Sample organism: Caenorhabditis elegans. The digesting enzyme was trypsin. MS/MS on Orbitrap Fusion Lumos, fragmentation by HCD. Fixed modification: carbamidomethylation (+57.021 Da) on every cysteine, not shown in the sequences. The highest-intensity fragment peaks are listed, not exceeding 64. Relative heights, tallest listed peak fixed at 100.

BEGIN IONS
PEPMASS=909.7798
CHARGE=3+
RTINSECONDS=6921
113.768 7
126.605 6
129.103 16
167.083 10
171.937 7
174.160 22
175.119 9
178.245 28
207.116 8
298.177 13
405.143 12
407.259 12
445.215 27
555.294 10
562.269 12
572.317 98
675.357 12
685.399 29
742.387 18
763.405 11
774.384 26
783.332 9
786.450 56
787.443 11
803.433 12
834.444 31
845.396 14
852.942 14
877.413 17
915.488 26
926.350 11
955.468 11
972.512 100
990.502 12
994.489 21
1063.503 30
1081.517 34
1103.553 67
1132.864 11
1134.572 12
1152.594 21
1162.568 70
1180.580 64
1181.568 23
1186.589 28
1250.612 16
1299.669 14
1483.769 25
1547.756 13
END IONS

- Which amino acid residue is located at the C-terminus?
  Residue: arginine (R).

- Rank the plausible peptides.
  1) GLQVVEHACSVPSLM(ox)MGETLPNVSR (confidence 98%)

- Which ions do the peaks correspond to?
  175.119: y1; 572.317: y5; 685.399: y6; 786.450: y7; 915.488: y8; 972.512: y9; 1103.553: y10; 1547.756: y14; 774.384: y14 2+; 763.405: b7; 834.444: b8; 994.489: b9; 1081.517: b10; 1180.580: b11; 555.294: y5-NH3; 1186.589: y11-CH4SO; 1299.669: y12-CH4SO; 1483.769: y14-CH4SO; 742.387: y14-CH4SO 2+; 1063.503: b10-H2O; 1162.568: b11-H2O; 298.177: int. PSL; 445.215: int. PSLM(ox)

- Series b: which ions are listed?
  b7, b8, b9, b10 and b11.

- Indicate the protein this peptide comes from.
  Probable methylmalonate-semialdehyde/malonate-semialdehyde dehydrogenase [acylating], mitochondrial (alh-8, P52713), residues 131 to 155.